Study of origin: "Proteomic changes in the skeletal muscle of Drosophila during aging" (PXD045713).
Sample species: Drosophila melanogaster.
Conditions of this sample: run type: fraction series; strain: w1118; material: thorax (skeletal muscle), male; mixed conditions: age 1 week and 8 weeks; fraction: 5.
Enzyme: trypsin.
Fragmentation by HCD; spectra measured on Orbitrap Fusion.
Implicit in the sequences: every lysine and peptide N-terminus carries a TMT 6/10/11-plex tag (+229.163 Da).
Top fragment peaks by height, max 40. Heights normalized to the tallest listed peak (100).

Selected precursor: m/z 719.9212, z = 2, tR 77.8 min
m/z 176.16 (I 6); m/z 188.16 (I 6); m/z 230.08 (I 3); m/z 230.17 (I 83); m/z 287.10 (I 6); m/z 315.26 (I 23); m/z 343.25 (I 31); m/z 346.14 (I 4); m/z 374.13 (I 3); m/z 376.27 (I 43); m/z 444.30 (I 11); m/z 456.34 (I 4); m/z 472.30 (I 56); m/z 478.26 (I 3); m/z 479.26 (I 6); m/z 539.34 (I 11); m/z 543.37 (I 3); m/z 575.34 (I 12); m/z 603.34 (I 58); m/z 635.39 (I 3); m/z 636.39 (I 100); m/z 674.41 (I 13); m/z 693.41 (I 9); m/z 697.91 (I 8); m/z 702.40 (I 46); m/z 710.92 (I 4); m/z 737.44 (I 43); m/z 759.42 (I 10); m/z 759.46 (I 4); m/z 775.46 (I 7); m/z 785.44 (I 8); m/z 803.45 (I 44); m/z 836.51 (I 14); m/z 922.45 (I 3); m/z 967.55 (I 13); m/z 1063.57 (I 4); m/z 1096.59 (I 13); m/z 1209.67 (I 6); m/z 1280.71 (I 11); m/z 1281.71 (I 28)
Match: LEMVTPYK
Estimated probability: 99%
Close rivals: none found
Modifications: only the fixed ones
Formula: C61[13C]8H113N11[15N]2O17S
Monoisotopic mass: 1437.8307 Da
Mass error: -2.0 ppm
Intensity explained: 83%
Cleavages seen: 7 of 7
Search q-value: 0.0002
Source protein: Ubiquinone biosynthesis protein COQ9, mitochondrial (Coq9, Q8MKN0)
Neutral mass: 1437.828 Da
Residues whose order the peaks leave open: none
Assigned peaks:
* 376.27 = y1
* 539.34 = y2
* 636.39 = y3
* 737.44 = y4
* 836.51 = y5
* 967.55 = y6
* 1096.59 = y7
* 343.25 = b1
* 472.30 = b2
* 603.34 = b3
* 702.40 = b4
* 803.45 = b5
* 1063.57 = b7
* 785.44 = b5-H2O
* 315.26 = a1
* 444.30 = a2
* 575.34 = a3
* 674.41 = a4
* 775.46 = a5
* 710.92 = precursor-H2O 2+
* 230.17 = intact tag